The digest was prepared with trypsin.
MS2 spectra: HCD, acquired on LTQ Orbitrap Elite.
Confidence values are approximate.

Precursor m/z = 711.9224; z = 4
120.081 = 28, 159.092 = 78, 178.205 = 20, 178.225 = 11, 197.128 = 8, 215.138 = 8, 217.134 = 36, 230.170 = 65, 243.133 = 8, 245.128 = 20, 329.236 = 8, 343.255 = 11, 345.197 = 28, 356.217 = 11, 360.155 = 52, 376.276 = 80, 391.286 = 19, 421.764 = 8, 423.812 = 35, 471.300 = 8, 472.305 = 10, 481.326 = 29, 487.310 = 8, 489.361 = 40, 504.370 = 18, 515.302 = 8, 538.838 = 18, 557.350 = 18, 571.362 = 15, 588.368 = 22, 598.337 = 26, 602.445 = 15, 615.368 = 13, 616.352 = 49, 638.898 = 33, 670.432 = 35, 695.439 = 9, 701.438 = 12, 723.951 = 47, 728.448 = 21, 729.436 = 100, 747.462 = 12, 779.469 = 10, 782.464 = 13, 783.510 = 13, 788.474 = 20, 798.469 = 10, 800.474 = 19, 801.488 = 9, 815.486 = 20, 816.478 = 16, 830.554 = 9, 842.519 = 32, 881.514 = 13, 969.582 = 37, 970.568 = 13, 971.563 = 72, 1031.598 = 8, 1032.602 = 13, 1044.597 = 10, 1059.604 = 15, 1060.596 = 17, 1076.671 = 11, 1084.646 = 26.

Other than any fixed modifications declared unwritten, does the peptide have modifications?
Yes, it bears a TMT 6/10/11-plex tag on the N-terminus, a TMT 6/10/11-plex tag on K18 and a TMT 6/10/11-plex tag on K19.

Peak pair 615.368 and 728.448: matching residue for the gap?
With a residue mass of 113.084, leucine or isoleucine (L/I) matches the gap of 113.080.

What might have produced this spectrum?
[TMT6plex]-NGLTLIELWEGLTVDDIK[TMT6plex]K[TMT6plex] (confident, 98%)

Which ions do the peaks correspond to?
y1 (376.276); W immonium (159.092); intact tag (230.170); y9++ (723.951); y3++ (423.812); y7++ (638.898); y4++ (481.326); b4-NH3 (598.337); y6++ (588.368); b5 (728.448); y10++ (788.474); y17+++ (815.486); y5++ (538.838); b7 (970.568); b4 (615.368); y11++ (881.514); y5 (1076.671); internal LIE (356.217); y10-H2O++ (779.469); y8++ (695.439)

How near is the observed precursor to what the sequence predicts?
Calculated m/z 711.9227 implies an error of -0.4 ppm.

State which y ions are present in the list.
y1, y3, y4, y5, y6, y7, y8, y9, y10, y11 and y17.